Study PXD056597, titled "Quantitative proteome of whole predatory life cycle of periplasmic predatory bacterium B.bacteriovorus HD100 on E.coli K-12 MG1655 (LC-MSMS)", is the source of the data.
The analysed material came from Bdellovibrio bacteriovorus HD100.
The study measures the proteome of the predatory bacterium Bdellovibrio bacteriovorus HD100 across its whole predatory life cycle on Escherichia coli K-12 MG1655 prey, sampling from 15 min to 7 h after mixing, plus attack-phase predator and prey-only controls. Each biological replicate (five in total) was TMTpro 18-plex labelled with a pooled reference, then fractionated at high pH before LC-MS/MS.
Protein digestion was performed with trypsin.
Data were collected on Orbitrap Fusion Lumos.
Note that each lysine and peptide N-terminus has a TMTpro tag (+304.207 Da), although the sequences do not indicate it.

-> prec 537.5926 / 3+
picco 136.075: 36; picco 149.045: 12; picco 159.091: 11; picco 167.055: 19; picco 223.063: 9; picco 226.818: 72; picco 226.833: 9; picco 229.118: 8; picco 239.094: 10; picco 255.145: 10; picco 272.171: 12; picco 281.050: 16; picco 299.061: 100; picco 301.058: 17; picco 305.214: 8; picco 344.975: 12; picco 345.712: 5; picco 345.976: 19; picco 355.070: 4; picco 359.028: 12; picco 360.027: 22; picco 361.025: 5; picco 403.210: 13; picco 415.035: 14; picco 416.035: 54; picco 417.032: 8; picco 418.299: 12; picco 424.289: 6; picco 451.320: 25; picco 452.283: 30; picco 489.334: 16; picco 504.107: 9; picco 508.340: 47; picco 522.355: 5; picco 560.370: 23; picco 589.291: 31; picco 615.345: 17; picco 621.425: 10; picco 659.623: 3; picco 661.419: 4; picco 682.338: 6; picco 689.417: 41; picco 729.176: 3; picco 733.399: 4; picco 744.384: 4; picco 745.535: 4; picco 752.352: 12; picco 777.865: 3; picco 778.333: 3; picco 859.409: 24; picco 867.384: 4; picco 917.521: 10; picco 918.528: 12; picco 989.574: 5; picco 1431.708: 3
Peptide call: FYEDYWMPR
Confidence in the match: near certain, 99%
Modifications: only the fixed ones; Molecular formula: C71[13C]7H104N14[15N]2O19S; Precursor error: -0.0 ppm; Intensity explained: 24%; Backbone bonds with an ion: 7 of 8; From protein: LPS biosynthesis protein WbpG (wbpG, Q6MME4); Location: 290-298; Species: Bdellovibrio bacteriovorus
Peak identities:
ion	m/z
imm Y	136.075
y4	589.291
b1	452.283
b4	859.409
b2	615.345
y3	403.210
y2	272.171
y5	752.352
imm W	159.091
y2-17	255.145
whole tag	305.214
a1	424.289
b3	744.384
y6	867.384